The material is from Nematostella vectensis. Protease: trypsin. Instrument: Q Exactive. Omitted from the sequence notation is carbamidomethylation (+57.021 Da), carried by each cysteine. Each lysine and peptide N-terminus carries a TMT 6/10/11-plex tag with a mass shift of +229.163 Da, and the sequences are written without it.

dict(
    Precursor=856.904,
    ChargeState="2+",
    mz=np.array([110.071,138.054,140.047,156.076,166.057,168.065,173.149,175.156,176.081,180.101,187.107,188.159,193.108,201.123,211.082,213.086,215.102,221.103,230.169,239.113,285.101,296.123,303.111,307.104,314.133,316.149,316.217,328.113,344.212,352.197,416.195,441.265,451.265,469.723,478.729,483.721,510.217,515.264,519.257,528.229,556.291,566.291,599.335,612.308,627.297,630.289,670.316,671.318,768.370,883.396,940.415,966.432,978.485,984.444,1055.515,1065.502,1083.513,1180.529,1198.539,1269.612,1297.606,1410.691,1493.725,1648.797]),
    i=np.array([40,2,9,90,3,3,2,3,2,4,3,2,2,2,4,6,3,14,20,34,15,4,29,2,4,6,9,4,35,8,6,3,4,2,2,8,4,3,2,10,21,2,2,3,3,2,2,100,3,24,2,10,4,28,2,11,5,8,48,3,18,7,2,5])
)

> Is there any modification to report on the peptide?
Yes, list oxidation on M12.

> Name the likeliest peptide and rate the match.
NPDDPDTVDVIM(ox)H (confidence 99%)

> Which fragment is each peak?
110.071 is immonium H, 156.076 is y1, 187.107 is internal VD-CO, 201.123 is internal TV, 213.086 is internal PD, 215.102 is internal VD, 230.169 is intact tag, 239.113 is y2-CH4SO, 285.101 is y2-H2O, 296.123 is internal PDT-H2O, 303.111 is y2, 314.133 is internal PDT, 316.149 is internal DTV, 316.217 is a1, 328.113 is internal PDD, 344.212 is b1, 352.197 is y3-CH4SO, 416.195 is y3, 441.265 is b2, 451.265 is y4-CH4SO, 515.264 is y4, 528.229 is internal PDTVD, 556.291 is b3, 566.291 is y5-CH4SO, 627.297 is internal PDTVDV, 630.289 is y5, 671.318 is b4, 768.370 is b5, 883.396 is b6, 966.432 is b7-H2O, 978.485 is y9-CH4SO, 984.444 is b7, 1055.515 is a8, 1065.502 is b8-H2O, 1083.513 is b8, 1180.529 is b9-H2O, 1198.539 is b9, 1269.612 is a10, 1297.606 is b10, 1410.691 is b11, 1493.725 is b12-CH4SO

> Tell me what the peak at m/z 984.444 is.
Ion: b7. m/z: 984.444. Corresponds to the first 7 residues (NPDDPDT), charge 1+.

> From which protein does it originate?
Filaggrin-2 (FLG2, Q5D862, Homo sapiens), residues 47 to 59.